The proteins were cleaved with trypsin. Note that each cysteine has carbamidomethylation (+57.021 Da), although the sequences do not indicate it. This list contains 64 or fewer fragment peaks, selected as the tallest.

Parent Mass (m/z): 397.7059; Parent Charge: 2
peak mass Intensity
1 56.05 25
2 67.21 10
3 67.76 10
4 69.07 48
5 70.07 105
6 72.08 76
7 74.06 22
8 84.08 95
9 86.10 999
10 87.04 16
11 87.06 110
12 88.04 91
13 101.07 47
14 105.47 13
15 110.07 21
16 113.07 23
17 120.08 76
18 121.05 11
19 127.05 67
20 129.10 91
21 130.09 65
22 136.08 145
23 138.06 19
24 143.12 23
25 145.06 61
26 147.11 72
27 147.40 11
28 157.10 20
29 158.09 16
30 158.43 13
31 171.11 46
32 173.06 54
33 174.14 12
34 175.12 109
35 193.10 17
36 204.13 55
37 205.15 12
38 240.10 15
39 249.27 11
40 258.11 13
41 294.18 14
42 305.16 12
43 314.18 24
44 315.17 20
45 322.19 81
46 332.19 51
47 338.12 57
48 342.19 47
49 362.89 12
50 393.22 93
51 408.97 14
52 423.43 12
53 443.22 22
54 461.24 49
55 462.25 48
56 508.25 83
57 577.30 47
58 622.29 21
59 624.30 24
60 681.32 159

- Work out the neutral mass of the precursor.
  First m/z − 1.00728, then × 2: 793.397 Da.

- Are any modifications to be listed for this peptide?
  No modification to report.

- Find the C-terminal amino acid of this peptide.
  Lysine (K).

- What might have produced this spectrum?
  IGYEQGK
Estimated confidence: 99%

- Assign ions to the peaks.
  147.11: y1
204.13: y2
332.19: y3
461.24: y4
624.30: y5
681.32: y6
171.11: b2
129.10: y1-18
130.09: y1-17
315.17: y3-17
443.22: y4-18
143.12: a2
240.10: EQ-18 internal
258.11: EQ internal
84.08: imm K-17
86.10: imm L/I
101.07: imm Q
136.08: imm Y

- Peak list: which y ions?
  y1, y2, y3, y4, y5 and y6.

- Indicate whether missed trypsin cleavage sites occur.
  None were missed.

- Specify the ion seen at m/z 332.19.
  At m/z 332.19: y3, corresponding to the last 3 residues (QGK), charge 1+.

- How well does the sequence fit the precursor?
  Since the calculated m/z is 397.7058, the error works out to +0.3 ppm.